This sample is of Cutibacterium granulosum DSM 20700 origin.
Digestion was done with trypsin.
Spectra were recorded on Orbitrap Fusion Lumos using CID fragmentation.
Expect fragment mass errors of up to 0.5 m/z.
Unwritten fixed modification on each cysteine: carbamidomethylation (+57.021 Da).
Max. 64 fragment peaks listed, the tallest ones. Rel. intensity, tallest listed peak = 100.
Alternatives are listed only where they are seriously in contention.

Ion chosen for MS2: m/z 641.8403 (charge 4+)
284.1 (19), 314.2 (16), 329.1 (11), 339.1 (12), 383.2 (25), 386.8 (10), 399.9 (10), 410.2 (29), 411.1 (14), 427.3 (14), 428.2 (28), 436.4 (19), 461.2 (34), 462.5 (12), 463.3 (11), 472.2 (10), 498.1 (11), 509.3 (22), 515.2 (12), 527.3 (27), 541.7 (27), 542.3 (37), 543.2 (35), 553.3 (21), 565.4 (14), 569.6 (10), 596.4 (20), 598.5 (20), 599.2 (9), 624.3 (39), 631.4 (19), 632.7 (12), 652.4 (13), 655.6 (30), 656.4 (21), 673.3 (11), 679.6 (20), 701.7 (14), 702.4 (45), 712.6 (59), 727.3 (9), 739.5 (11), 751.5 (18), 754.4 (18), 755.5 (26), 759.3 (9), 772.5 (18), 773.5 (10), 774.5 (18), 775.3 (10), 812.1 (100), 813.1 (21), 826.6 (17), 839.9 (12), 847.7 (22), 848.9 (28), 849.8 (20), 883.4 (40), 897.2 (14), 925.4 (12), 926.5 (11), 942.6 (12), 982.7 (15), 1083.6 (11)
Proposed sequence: QNGPYIVVAPGFALAHARPDESVR
Match confidence: fairly confident, 90%
Modifications: none
Calculated monoisotopic mass: 2563.3296 Da
Cleavages seen: 5 of 23
Source protein: Ascorbate-specific PTS system EIIA component (L860_07625, A0A9X5LTV5)
Species: Cutibacterium granulosum
Observed mass: 2563.332 Da
Peak annotations:
| m/z | ion |
|---|---|
| 673.3 | b6 |
| 702.4 | y6 |
| 754.4 | b7-H2O or y14-H2O²⁺ |
| 772.5 | b7 |
| 773.5 | b7 isotope |
| 812.1 | y15²⁺ |
| 847.7 | y16²⁺ |
| 897.2 | y17²⁺ |
| 925.4 | b9-NH3 |
| 942.6 | b9 |